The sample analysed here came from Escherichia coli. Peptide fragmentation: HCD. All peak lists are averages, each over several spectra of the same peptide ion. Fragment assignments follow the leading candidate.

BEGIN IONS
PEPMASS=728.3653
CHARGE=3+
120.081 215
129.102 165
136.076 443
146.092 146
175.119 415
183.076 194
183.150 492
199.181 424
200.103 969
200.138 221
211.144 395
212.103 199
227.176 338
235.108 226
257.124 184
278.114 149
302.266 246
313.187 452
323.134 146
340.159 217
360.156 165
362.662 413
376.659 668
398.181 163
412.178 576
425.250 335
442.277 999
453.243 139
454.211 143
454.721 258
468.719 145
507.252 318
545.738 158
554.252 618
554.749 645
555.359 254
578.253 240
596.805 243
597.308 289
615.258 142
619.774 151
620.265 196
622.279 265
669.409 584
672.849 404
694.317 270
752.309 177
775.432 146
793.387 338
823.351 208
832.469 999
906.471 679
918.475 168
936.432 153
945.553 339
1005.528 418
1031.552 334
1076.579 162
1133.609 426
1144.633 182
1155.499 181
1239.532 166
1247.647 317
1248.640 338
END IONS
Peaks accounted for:
mz,ion
120.08,imm(F)
136.08,imm(Y)
175.12,y1
183.15,internal LP-CO
211.14,internal LP
278.11,internal YN
376.66,b6^2
412.18,b7^2
425.25,y4-NH3
442.28,y4
468.72,b8^2
545.74,b10-NH3^2
554.25,b10^2
554.75,b10^2+i
555.36,y5
615.26,b5
619.77,b11^2
620.27,b11^2+i
669.41,y6
752.31,b6
823.35,b7
832.47,y7
936.43,b8
945.55,y8
1076.58,y9
1133.61,y10
1247.65,y11
1248.64,y11+i
Putative IDs:
  NSHEFHAINGMIYNLPGLR [99%]
Mods: none; Bond coverage: 12 of 18